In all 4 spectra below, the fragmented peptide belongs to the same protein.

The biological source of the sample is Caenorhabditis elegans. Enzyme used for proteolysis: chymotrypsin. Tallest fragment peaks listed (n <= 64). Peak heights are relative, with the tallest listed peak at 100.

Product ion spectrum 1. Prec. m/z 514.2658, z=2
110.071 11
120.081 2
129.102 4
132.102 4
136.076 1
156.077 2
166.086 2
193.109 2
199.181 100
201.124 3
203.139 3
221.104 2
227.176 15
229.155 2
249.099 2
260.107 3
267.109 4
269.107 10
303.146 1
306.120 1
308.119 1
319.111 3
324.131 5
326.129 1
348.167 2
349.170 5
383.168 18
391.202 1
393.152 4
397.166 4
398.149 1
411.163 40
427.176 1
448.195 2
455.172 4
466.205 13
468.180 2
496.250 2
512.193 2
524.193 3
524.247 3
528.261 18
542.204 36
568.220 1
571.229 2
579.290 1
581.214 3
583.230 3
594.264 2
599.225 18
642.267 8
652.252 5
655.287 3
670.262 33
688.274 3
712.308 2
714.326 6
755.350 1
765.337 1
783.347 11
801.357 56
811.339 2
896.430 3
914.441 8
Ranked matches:
#1 LISGEHMGAL: confident, 99%
Peak labels: 110.071: Imm-H, 132.102: y1, 199.181: a2, 201.124: int. IS, 203.139: y2, 227.176: b2, 249.099: int. EH-H2O, 260.107: int. MGA, 267.109: int. EH, 269.107: int. HM, 306.120: int. GEH-H2O, 324.131: int. GEH, 326.129: int. HMG, 391.202: y4, 397.166: int. HMGA, 398.149: int. EHM, 411.163: int. SGEH, 455.172: int. GEHM, 528.261: y5, 714.326: y7, 783.347: y8-H2O, 801.357: y8, 896.430: b9, 914.441: y9

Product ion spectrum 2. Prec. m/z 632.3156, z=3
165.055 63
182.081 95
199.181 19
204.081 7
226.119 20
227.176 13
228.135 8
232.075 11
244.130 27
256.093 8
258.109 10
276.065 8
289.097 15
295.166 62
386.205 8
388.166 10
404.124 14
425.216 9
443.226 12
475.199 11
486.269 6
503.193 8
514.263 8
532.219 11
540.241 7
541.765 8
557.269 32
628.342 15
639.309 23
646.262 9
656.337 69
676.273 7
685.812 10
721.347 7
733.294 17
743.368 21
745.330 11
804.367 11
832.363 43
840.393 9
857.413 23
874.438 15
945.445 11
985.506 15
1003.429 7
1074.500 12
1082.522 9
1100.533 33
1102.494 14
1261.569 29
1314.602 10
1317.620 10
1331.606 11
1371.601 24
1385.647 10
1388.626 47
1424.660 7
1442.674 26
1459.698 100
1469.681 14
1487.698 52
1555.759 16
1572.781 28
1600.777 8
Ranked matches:
#1 AADKGNVSNKDC[+57.0215]AGVILY: confident, 99%
Peak labels: 182.081: y1, 199.181: int. IL-CO, 204.081: int. C[+57.0215]A-CO, 227.176: int. IL, 228.135: int. AGV, 232.075: int. C[+57.0215]A, 244.130: int. DK, 258.109: b3, 276.065: int. DC[+57.0215], 289.097: int. C[+57.0215]AG, 295.166: y2, 386.205: b4, 388.166: int. C[+57.0215]AGV, 404.124: int. DC[+57.0215]AG, 425.216: b5-H2O, 443.226: b5, 475.199: int. KDC[+57.0215]A, 540.241: b6-NH3, 541.765: b11-H2O++, 557.269: b6, 628.342: a7, 639.309: b7-NH3, 656.337: b7, 685.812: b14-H2O++, 743.368: b8, 840.393: b9-NH3, 857.413: b9, 985.506: b10, 1082.522: b11-H2O, 1100.533: b11, 1331.606: b13, 1371.601: b14-NH3, 1388.626: b14, 1459.698: a15, 1469.681: b15-H2O, 1487.698: b15, 1572.781: a16, 1600.777: b16

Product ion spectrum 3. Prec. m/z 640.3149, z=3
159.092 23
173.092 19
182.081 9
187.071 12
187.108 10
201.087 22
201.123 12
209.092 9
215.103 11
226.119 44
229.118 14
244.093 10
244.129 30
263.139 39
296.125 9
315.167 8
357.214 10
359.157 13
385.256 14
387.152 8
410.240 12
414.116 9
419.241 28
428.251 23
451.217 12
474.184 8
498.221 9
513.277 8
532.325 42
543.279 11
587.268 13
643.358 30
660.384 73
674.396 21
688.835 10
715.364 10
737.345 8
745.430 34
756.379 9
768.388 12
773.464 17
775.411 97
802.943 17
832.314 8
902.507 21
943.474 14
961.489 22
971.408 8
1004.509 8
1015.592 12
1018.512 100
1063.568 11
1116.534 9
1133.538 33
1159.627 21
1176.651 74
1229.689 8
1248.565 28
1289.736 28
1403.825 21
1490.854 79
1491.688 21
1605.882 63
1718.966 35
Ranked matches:
#1 ADKIDKDN[+0.9840]GWDQLRPF: confident, 99%
Peak labels: 159.092: Imm-W, 187.071: b2, 201.123: int. ID-CO, 229.118: int. ID, 244.093: int. DQ, 244.129: int. DK, 263.139: y2, 315.167: b3, 357.214: int. DKI, 359.157: int. DKD, 410.240: b4-H2O, 419.241: y3, 428.251: b4, 451.217: b8++, 474.184: int. DKDN[+0.9840], 513.277: int. DQLR, 532.325: y4, 543.279: b5, 643.358: y5-NH3, 660.384: y5, 688.835: y11++, 737.345: y12-H2O++, 768.388: b7-H2O, 775.411: y6, 943.474: y7-H2O, 961.489: y7, 1018.512: y8, 1133.538: y9, 1248.565: y10, 1491.688: y12

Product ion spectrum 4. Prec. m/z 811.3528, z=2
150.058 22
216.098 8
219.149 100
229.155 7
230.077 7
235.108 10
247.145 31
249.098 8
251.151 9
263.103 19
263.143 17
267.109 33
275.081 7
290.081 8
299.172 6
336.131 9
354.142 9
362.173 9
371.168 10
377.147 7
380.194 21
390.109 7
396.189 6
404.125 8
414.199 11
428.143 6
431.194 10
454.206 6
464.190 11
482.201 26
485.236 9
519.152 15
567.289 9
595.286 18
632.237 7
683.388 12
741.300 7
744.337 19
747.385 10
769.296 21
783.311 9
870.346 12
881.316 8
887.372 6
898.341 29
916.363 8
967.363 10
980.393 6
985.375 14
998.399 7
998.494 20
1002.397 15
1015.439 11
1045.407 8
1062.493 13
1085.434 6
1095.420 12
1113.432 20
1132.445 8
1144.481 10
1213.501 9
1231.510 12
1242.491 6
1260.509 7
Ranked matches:
#1 VFDNC[+57.0215]EIHESQIM: confident, 99%
Peak labels: 150.058: y1, 219.149: a2, 247.145: b2, 263.143: y2, 336.131: int. HES-H2O, 354.142: int. HES, 362.173: b3, 377.147: int. FDN, 380.194: int. EIH, 390.109: int. DNC[+57.0215], 404.125: int. NC[+57.0215]E, 482.201: int. HESQ, 519.152: int. DNC[+57.0215]E, 744.337: y6, 998.399: b8-NH3, 1015.439: b8, 1144.481: b9, 1213.501: b10-H2O, 1231.510: b10

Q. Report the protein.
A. Isovaleryl-CoA dehydrogenase, mitochondrial (ivd-1, G5EEH6).

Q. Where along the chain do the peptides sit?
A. ADKIDKDNGWDQLRPF (62-77), LISGEHMGAL (150-159), VFDNCEIHESQIM (249-261), AADKGNVSNKDCAGVILY (341-358).

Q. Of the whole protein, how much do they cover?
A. The covered part amounts to 57 of 419 residues (14%).